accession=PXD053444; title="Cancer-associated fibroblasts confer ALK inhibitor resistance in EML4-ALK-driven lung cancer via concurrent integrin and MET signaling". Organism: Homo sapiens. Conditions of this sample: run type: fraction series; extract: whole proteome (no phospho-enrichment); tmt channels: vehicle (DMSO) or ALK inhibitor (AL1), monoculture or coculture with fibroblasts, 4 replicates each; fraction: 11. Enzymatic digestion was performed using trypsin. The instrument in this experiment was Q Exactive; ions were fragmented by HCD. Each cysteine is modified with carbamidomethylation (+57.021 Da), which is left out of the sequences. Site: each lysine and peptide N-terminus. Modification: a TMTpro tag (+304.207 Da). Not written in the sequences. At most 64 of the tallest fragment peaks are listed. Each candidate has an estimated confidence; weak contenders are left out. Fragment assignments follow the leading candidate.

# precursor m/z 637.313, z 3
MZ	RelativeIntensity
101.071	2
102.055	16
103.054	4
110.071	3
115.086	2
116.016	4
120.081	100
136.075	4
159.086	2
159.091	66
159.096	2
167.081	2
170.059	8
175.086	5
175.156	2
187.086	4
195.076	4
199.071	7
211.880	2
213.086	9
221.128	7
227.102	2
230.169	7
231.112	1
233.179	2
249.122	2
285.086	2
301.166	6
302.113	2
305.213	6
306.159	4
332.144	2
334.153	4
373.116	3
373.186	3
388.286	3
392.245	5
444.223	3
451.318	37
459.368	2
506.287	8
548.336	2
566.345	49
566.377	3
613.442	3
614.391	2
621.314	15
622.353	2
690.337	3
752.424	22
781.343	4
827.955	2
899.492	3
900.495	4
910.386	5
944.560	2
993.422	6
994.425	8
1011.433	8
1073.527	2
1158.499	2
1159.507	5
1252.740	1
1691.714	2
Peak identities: 451.318 (y1 +K) | 566.345 (y2 +D) | 752.424 (y3 +W) | 899.492 (y4 +F) | 392.245 (b1 +S) | 506.287 (b2 +N) | 621.314 (b3 +D) | 781.343 (b4 +C) | 910.386 (b5 +E) | 1011.433 (b6 +T) | 1158.499 (b7 +F) | 548.336 (y2-H2O) | 993.422 (b6-H2O) | 221.128 (internal-TF-CO) | 231.112 (internal-TF-H2O) | 249.122 (internal-TF) | 302.113 (internal-WD) | 306.159 (internal-FW-CO) | 334.153 (internal-FW) | 102.055 (immonium E) | 120.081 (immonium F) | 159.091 (immonium W) | 305.213 (tag ion) | 900.495 (y4 isotope)
Sequence: SNDCETFWDK
Assignment confidence: 0.99
Mods: only the fixed ones | Formula: C71[13C]14H126N16[15N]4O27S | Share of listed intensity explained: 74% | Cleavages seen: 9 of 9 | Protein: C-type mannose receptor 2 (MRC2, Q9UBG0) | Taxon: Homo sapiens | Order not shown by the fragments: none